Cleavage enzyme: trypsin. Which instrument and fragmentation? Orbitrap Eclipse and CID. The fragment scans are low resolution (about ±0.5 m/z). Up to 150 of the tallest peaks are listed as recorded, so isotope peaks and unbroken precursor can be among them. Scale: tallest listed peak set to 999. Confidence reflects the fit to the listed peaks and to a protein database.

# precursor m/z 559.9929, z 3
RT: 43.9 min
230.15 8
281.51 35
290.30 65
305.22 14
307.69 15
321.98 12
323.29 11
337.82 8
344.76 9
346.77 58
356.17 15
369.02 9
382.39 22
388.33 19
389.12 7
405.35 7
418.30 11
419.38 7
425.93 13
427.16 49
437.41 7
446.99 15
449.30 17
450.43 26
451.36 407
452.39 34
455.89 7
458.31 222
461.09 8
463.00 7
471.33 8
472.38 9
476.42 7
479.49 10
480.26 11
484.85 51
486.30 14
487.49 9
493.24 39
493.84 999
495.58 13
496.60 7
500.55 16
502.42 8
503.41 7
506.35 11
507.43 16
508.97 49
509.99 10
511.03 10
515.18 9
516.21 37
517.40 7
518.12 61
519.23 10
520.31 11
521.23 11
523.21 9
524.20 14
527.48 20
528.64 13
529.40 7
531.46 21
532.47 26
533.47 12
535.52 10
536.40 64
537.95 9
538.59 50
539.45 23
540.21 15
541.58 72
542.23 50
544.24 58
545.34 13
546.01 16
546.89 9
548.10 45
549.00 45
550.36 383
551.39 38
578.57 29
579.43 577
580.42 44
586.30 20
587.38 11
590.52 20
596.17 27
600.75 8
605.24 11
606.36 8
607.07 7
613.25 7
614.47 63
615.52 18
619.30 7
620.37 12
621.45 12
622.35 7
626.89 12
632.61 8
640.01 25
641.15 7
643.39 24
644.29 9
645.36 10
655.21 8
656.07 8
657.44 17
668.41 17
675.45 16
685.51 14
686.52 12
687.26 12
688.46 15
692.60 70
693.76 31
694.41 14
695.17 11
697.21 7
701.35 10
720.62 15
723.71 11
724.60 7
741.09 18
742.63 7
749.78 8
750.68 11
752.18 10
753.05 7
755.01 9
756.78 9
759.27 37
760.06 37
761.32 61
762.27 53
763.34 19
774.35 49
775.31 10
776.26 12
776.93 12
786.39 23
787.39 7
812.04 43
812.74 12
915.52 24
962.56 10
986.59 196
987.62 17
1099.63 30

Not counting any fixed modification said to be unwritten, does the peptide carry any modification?
Yes, the peptide carries a TMTpro tag on the N-terminus and a TMTpro tag on K10.

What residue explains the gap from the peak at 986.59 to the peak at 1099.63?
Observed difference: 113.04. Matching residue: leucine or isoleucine (L/I). Residue mass: 113.08.

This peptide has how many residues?
10 residues in total.

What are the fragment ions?
ion	m/z
y1+	451.36
y2+	579.43
y3+	692.60
b5+	786.39
b6+	915.52
b6++	458.31
b7+	986.59
b7++	493.84
b8+	1099.63
b8++	550.36
b9++	614.47
a3+	532.47
y1+ M+1	452.39
y2+ M+1	580.42
y3+ M+1	693.76
b5+ M+1	787.39
b7+ M+1	987.62

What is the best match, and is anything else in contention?
[TMTpro]-GPTPEEAIQK[TMTpro]
Chance of being right: 0.99

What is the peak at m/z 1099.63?
The peak at m/z 1099.63 belongs to b8+, i.e. the first 8 residues (GPTPEEAI), charge 1+.